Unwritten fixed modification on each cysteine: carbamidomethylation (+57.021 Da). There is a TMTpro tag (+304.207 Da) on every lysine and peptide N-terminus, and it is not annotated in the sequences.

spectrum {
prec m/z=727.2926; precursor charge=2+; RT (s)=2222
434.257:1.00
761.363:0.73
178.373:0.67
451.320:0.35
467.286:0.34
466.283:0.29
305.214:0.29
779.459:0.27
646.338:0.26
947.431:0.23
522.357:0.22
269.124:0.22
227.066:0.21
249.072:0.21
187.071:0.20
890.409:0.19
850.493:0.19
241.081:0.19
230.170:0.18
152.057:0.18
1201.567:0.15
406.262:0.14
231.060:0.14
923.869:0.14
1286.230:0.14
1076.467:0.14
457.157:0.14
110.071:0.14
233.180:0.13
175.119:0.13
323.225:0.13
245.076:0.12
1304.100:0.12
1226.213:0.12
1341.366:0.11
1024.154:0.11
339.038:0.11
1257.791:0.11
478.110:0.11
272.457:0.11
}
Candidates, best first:
  EPDDEGEEDD - 99%
Modifications: only the fixed ones | Molecular formula: C51[13C]7H85N11[15N]2O30 | Calculated mass: 1452.5701 Da | Precursor error: +0.4 ppm | Share of listed intensity explained: 39% | Protein: Acidic leucine-rich nuclear phosphoprotein 32 family member A (Anp32a, O35381) | Position in protein: 238-247 | Taxon: Mus musculus | Order taken from the database: P2-D3
Interpreted peaks: 231.060 -> y2-H2O+ | 249.072 -> y2+ | 305.214 -> whole tag | 406.262 -> a1+ | 434.257 -> b1+ | 457.157 -> internal PDDE | 646.338 -> b3+ | 761.363 -> b4+ | 890.409 -> b5+ | 947.431 -> b6+ | 1076.467 -> b7+

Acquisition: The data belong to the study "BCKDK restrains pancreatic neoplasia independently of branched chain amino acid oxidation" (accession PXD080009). The material is from Mus musculus. The sample: material: pancreas tissue; extract: phosphopeptide enrichment (Fe-NTA). The peptides result from digestion with trypsin. Instrument used: Orbitrap Fusion Lumos. Fragmentation used: HCD.